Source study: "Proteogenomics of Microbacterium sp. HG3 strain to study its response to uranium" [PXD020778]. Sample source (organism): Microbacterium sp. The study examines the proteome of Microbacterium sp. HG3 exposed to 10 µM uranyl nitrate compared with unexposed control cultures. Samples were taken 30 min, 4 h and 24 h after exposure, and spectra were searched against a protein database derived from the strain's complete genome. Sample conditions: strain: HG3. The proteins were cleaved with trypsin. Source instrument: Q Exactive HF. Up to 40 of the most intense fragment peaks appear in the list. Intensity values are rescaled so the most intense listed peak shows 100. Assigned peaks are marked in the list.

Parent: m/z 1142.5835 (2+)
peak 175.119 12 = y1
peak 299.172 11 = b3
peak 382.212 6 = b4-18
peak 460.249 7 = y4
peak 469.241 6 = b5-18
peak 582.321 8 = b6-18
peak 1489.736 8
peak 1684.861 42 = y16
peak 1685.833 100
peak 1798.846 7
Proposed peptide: QAVTSIPVLGNGDIWSADDAVR
Match confidence: 60%
Other possibilities: -
Measured neutral mass: 2283.152 Da